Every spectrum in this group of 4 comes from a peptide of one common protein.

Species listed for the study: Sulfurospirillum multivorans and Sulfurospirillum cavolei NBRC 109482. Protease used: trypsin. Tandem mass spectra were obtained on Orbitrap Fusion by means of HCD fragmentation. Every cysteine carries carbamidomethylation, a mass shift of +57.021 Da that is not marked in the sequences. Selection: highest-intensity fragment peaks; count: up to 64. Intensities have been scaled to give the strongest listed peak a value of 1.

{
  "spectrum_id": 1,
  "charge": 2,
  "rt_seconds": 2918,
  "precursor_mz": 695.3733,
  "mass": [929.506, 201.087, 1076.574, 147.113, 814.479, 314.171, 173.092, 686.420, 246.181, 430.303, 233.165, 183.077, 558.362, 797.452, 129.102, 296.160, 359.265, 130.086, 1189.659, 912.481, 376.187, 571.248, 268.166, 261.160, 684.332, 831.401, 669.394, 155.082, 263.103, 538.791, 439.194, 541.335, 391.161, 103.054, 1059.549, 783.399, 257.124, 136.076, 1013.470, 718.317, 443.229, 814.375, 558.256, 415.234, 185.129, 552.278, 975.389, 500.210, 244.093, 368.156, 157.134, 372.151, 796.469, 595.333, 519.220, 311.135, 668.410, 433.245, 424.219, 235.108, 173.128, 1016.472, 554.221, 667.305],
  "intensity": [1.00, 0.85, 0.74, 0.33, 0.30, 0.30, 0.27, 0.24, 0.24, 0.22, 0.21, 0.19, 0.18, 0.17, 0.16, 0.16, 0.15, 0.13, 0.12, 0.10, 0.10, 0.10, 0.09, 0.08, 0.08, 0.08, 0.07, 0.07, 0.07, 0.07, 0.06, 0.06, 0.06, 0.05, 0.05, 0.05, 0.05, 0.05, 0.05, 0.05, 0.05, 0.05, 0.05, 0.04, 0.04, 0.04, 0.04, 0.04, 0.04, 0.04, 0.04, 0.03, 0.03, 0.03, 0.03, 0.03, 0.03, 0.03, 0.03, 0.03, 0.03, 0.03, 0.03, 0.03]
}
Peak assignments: y(1)-18 = 129.102, y(1)-17 = 130.086, y(1) = 147.113, int(AL-28) = 157.134, a(2) = 173.092, b(2)-18 = 183.077, int(AL) = 185.129, b(2) = 201.087, int(LF-28) = 233.165, int(FD-28) = 235.108, int(DQ) = 244.093, y(2) = 246.181, int(QQ) = 257.124, int(LF) = 261.160, int(FD) = 263.103, b(3)-18 = 296.160, b(3) = 314.171, y(3) = 359.265, int(DQQ) = 372.151, int(LFD) = 376.187, int(FDQ) = 391.161, y(4) = 430.303, b(4)-18 = 443.229, int(DQQQ) = 500.210, int(FDQQ) = 519.220, y(9)(2+) = 538.791, y(5)-17 = 541.335, b(5)-18 = 558.256, y(5) = 558.362, y(10)(2+) = 595.333, y(6)-17 = 669.394, y(6) = 686.420, y(7)-17 = 797.452, b(7)-18 = 814.375, y(7) = 814.479, y(8)-17 = 912.481, y(8) = 929.506, b(9)-18 = 1013.470, y(9)-17 = 1059.549, y(9) = 1076.574, y(10) = 1189.659
ID: EALFDQQQALVK - confident

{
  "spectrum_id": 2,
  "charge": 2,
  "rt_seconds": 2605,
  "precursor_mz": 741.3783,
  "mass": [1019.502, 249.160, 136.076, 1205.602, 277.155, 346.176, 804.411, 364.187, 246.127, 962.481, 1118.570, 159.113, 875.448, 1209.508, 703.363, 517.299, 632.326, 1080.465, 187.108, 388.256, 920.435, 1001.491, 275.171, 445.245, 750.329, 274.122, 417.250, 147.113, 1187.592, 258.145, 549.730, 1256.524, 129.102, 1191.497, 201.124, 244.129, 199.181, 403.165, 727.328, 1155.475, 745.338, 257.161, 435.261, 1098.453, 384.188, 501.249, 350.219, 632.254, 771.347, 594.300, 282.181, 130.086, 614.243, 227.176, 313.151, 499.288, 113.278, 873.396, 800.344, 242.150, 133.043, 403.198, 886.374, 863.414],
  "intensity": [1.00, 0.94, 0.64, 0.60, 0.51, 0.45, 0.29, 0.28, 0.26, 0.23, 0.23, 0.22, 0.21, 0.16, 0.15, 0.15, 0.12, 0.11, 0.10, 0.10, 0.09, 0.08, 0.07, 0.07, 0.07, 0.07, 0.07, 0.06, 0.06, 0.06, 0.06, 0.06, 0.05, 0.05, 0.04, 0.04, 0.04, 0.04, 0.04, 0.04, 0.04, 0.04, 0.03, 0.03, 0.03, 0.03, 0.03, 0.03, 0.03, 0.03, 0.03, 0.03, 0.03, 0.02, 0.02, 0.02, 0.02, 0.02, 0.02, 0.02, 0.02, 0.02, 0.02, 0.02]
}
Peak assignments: y(1)-18 = 129.102, y(1)-17 = 130.086, Imm-Y = 136.076, y(1) = 147.113, int(SV-28) = 159.113, int(SV) = 187.108, int(LS) = 201.124, int(LQ) = 242.150, int(SVG) = 244.129, a(2) = 249.160, y(2)-18 = 257.161, y(2)-17 = 258.145, y(2) = 275.171, b(2) = 277.155, b(3)-18 = 346.176, b(3) = 364.187, y(3) = 388.256, b(4)-18 = 445.245, y(4)-18 = 499.288, y(10)-18(2+) = 501.249, y(4) = 517.299, y(12)-18(2+) = 594.300, y(5) = 632.326, y(6) = 703.363, y(7) = 804.411, y(8) = 875.448, y(9) = 962.481, y(10)-18 = 1001.491, y(10) = 1019.502, y(11) = 1118.570, y(12)-18 = 1187.592, y(12) = 1205.602
ID: YLSVGSATADELQK - confident

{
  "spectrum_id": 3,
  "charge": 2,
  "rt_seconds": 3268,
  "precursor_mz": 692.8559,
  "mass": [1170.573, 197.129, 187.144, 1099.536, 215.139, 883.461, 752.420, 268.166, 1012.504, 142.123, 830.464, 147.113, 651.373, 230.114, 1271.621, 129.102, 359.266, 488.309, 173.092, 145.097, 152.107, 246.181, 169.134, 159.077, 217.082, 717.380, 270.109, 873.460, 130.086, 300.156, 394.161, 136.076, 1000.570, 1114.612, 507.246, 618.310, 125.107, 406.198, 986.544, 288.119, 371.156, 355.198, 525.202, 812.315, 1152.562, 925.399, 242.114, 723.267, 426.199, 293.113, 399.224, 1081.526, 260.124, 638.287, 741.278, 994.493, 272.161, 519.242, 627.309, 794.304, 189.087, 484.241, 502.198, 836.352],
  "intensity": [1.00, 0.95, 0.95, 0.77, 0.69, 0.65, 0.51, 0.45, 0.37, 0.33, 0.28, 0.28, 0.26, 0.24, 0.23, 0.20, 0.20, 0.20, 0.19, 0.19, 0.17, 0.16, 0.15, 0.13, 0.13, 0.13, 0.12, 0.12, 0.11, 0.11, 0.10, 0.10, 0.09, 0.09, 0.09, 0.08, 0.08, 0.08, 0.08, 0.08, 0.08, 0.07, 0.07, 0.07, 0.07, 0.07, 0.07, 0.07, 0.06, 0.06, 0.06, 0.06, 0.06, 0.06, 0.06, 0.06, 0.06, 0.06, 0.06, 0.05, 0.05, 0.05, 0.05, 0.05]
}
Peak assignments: y(1)-18 = 129.102, y(1)-17 = 130.086, Imm-Y = 136.076, int(TA-28) = 145.097, y(1) = 147.113, int(TA) = 173.092, a(2) = 187.144, int(SE-28) = 189.087, b(2)-18 = 197.129, b(2) = 215.139, int(SE) = 217.082, int(TAS-18) = 242.114, y(2) = 246.181, int(TAS) = 260.124, b(3)-18 = 268.166, int(ASE-18) = 270.109, int(ASE) = 288.119, int(YE) = 293.113, b(4)-18 = 355.198, y(3) = 359.266, int(TYE) = 394.161, int(YEL) = 406.198, b(5)-18 = 484.241, y(4) = 488.309, int(TYEL) = 507.246, int(EMTY) = 525.202, y(11)-18(2+) = 627.309, y(5) = 651.373, y(6) = 752.420, y(7) = 883.461, y(8)-18 = 994.493, y(8) = 1012.504, y(9)-18 = 1081.526, y(9) = 1099.536, y(10)-18 = 1152.562, y(10) = 1170.573, y(11) = 1271.621
ID: LTASEMTYELVK - confident
Likely interfering peptide: TGLNGIIVVDAEGK, charge 2, m/z 693.39; its peaks: b(2) = 159.077, b(3) = 272.161, y(5) = 519.242, y(6) = 618.310, y(7) = 717.380, y(8) = 830.464, y(10) = 1000.570, y(11) = 1114.612

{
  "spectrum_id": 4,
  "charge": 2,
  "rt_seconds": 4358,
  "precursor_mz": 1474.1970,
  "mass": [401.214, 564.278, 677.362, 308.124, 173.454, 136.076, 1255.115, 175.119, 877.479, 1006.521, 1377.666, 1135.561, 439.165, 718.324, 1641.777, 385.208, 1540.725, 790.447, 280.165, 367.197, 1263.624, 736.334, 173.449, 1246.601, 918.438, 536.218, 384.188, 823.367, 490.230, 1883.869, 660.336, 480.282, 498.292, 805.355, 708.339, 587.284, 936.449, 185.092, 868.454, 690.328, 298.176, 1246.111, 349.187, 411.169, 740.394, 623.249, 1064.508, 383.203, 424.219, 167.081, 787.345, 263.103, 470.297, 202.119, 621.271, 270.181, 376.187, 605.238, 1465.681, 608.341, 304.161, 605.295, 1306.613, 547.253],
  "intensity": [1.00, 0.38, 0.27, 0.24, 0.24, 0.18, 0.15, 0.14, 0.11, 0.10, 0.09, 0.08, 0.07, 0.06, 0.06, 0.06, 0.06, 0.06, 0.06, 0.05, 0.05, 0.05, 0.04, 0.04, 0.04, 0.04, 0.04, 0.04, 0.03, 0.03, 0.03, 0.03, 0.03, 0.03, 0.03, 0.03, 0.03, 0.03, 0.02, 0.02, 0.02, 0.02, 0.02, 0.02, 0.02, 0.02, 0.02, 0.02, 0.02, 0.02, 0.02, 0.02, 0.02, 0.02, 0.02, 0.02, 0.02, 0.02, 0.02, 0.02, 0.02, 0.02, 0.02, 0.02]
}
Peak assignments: Imm-Y = 136.076, int(PS-18) = 167.081, y(1) = 175.119, int(PS) = 185.092, int(PSL-18) = 280.165, int(PSL) = 298.176, y(2) = 304.161, b(3) = 308.124, y(3)-18 = 383.203, y(3)-17 = 384.188, int(PSLS) = 385.208, y(3) = 401.214, a(4) = 411.169, b(4) = 439.165, int(PSLSL) = 498.292, b(5) = 536.218, y(4)-17 = 547.253, y(4) = 564.278, b(6)-18 = 605.238, b(6) = 623.249, y(5)-17 = 660.336, y(5) = 677.362, a(7) = 708.339, b(7)-18 = 718.324, b(7) = 736.334, y(6) = 790.447, b(8)-18 = 805.355, b(8) = 823.367, y(7) = 877.479, b(9)-18 = 918.438, b(9) = 936.449, y(8) = 1006.521, b(11) = 1064.508, y(9) = 1135.561, y(22)-18(2+) = 1246.111, y(10)-17 = 1246.601, y(22)(2+) = 1255.115, y(10) = 1263.624, b(13) = 1306.613, y(11) = 1377.666, prec-17(2+) = 1465.681, y(12) = 1540.725, y(13) = 1641.777, y(15) = 1883.869
ID: SGYMPSLSLGANQTYNQEESILYPER - confident

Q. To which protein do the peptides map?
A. Outer membrane protein, TolC-like (SMUL_1710, A0AA86ALE3, Sulfurospirillum multivorans).

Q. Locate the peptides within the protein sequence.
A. SGYMPSLSLGANQTYNQEESILYPER (51-76), EALFDQQQALVK (95-106), YLSVGSATADELQK (157-170), LTASEMTYELVK (344-355).

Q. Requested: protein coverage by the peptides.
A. 16%, that is 64 of 409 residues.